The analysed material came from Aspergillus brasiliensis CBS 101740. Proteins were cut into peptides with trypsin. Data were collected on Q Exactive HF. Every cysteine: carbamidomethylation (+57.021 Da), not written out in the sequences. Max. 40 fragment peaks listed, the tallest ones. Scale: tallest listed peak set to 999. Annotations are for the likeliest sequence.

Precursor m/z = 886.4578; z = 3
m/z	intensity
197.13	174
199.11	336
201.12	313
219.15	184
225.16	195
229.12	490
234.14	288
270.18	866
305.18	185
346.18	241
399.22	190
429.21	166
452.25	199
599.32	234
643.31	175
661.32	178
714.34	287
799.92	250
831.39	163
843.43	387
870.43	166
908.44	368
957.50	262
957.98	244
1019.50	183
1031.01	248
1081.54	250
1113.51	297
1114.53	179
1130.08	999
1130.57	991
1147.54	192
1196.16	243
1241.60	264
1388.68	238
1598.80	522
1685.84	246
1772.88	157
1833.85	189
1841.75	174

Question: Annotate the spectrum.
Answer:
y2: 234.14
y3: 305.18
y4: 452.25
y5: 599.32
y6: 714.34
y8: 870.43
y10: 1113.51
y11: 1241.60
y12: 1388.68
y14: 1598.80
y14(2+): 799.92
y15: 1685.84
y15(2+): 843.43
y17(2+): 957.50
y18(2+): 1031.01
y19(2+): 1081.54
y20(2+): 1130.08
b3: 270.18
b4: 399.22
internal-PT: 199.11
internal-VE-CO: 201.12
internal-VE: 229.12
internal-PTF: 346.18

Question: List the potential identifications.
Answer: GIVEPTFVESPLFKDQGVDFFASK (99%)

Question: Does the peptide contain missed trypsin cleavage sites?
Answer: 1 missed, following K14.

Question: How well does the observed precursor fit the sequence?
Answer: Against the calculated m/z of 886.4548, the error is +3.4 ppm.